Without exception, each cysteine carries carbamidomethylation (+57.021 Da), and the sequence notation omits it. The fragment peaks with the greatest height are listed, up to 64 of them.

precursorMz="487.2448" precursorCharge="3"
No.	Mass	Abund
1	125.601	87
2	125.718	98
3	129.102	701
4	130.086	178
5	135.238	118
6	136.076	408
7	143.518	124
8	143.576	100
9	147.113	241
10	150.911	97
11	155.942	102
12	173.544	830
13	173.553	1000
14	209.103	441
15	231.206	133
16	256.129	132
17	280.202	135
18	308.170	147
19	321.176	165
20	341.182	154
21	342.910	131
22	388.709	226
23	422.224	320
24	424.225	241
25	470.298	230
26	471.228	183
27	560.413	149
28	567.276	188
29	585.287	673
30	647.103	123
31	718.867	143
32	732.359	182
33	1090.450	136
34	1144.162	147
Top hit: AHVKEYFYTSSK, 0.99
Modifications: none | Molecular formula: C68H98N16O20 | Calculated mass: 1458.7143 Da | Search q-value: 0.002 | Protein: C-C motif chemokine 5 (Ccl5, P30882) | Protein's organism: Mus musculus | Measured neutral mass: 1458.713 Da | Stretches of unproven order: A1-H2, K4-Y6
Ions assigned:
147.11 y1
321.18 y3
422.22 y4
585.29 y5
732.36 y6
209.10 b2
308.17 b3
129.10 y1-H2O
130.09 y1-NH3
567.28 y5-H2O
136.08 immonium Y

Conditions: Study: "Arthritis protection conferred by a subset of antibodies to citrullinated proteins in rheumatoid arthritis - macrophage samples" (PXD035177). The sample under study is from Mus musculus. Conditions of this sample: material: macrophage protein extract; treatment: LPS stimulation overnight; dose: 500 ng/ml LPS; extract: immunoprecipitation with biotinylated monoclonal antibody. Proteolysis was carried out with trypsin. Precursors were fragmented using HCD; instrument: Orbitrap Fusion Lumos.